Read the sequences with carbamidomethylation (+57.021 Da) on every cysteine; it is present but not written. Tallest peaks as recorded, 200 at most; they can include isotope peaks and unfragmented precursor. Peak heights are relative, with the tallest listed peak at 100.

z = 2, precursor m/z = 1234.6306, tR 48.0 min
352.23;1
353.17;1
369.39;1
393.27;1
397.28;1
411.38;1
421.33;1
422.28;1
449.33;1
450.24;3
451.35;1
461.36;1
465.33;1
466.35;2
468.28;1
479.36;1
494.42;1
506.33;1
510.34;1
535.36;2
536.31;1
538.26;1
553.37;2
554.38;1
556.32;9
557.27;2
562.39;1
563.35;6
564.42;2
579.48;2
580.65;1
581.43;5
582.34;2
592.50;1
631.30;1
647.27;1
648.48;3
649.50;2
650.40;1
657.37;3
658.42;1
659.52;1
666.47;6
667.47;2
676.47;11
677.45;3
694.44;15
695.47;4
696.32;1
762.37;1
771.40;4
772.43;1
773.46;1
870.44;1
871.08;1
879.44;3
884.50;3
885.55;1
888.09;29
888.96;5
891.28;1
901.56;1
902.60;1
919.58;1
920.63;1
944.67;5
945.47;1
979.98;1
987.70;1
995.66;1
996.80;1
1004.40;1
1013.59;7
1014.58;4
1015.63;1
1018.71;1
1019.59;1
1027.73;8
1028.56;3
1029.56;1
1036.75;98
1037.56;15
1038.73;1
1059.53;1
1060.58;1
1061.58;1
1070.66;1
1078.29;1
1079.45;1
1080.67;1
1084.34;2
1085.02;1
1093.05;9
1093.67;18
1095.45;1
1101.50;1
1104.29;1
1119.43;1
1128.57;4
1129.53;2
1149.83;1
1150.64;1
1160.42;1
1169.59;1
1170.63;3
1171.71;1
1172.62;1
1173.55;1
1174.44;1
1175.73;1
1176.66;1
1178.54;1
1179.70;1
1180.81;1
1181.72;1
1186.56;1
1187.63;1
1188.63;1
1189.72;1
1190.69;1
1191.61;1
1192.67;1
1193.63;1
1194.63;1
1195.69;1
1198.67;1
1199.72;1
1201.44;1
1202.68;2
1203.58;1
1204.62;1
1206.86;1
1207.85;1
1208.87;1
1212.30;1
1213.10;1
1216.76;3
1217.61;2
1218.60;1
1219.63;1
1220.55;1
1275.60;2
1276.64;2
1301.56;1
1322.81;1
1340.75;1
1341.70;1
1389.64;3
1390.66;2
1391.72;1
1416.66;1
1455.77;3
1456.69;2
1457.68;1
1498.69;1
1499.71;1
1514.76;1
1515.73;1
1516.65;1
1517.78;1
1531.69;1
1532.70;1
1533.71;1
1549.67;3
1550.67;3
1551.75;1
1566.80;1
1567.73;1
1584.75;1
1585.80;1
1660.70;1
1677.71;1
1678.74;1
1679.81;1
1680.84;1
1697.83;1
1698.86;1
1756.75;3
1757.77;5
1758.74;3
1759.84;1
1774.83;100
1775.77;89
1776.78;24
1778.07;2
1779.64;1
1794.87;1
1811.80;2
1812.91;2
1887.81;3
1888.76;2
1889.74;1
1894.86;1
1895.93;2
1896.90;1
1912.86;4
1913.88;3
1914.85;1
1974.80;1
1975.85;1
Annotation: 556.32 y5; 657.37 y6 +T; 771.40 y7 +N; 884.50 y8 +L; 1013.59 y9 +E; 1128.57 y10 +D; 1275.60 y11 +F; 1389.64 y12 +N; 1549.67 y13 +C; 1774.83 y15 +PQ; 888.09 y15²⁺; 1887.81 y16 +I; 944.67 y16²⁺; 1036.75 y18²⁺ +PS; 1093.05 y19²⁺ +L; 581.43 b6; 694.44 b7 +I; 1455.77 b13; 1912.86 b17; 1756.75 y15-H2O; 1757.77 y15-NH3; 563.35 b6-H2O; 676.47 b7-H2O; 666.47 a7; 557.27 y5 iso1; 564.42 b6-H2O iso1; 582.34 b6 iso1; 658.42 y6 iso1; 772.43 y7 iso1; 885.55 y8 iso1; 1014.58 y9 iso1; 1129.53 y10 iso1; 1276.64 y11 iso1; 1390.66 y12 iso1; 1456.69 b13 iso1; 1550.67 y13 iso1; 1758.74 y15-NH3 iso1; 1775.77 y15 iso1; 1888.76 y16 iso1; 1913.88 b17 iso1
Possible sequences: {"LGILPSIPQCNFDELNTPQSPK": "confident"}
Molecular formula: C109H174N28O35S | Monoisotopic mass: 2467.2417 Da | Error: +2.0 ppm | Bonds covered: 13 of 21 | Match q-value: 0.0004

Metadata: Sample details: run type: standard; material: synthetic tryptic peptide pool. Spectra from Orbitrap Fusion ETD, fragmentation method CID. Low-resolution MS/MS; allow 0.5 m/z on fragment masses. The sample consists of synthetic peptides.